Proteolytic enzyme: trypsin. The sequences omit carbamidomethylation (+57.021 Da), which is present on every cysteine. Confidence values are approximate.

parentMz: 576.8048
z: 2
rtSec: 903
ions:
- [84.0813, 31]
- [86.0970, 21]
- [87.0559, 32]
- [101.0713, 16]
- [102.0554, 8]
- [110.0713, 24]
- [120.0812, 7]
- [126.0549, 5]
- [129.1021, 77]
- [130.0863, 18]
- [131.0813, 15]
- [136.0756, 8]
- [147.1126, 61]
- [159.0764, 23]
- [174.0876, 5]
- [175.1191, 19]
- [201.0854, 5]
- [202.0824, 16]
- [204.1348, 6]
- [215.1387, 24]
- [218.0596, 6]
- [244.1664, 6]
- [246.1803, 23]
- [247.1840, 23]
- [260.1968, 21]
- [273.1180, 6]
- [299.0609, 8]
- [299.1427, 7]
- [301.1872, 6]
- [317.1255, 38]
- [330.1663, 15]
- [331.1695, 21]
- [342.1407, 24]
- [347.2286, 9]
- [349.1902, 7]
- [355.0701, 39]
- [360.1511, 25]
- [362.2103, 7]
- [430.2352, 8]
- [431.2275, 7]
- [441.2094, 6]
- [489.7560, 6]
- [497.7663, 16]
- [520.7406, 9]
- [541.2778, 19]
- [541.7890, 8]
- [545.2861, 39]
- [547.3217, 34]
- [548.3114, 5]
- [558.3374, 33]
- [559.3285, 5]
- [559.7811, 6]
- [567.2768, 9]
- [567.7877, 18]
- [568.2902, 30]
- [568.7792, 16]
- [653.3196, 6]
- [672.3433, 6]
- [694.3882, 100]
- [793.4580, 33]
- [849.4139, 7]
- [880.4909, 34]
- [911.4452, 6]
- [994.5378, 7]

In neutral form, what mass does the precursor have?
1151.595 Da; that is (m/z − 1.00728) times 2.

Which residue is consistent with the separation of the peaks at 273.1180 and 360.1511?
Observed 87.0331, residue mass 87.0320, matched to serine (S).

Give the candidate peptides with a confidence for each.
ASNSVFGNTKK (prob. 0.99)

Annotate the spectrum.
147.1126 [y1], 547.3217 [y5], 694.3882 [y6], 793.4580 [y7], 880.4909 [y8], 994.5378 [y9], 497.7663 [y9(2+)], 541.2778 [y10(2+)], 159.0764 [b2], 273.1180 [b3], 360.1511 [b4], 129.1021 [y1-H2O], 130.0863 [y1-NH3], 342.1407 [b4-H2O], 441.2094 [b5-H2O], 131.0813 [a2], 568.2902 [precursor-NH3(2+)], 174.0876 [int(SN-CO)], 202.0824 [int(SN)], 84.0813 [imm. K-NH3], 87.0559 [imm. N], 120.0812 [imm. F]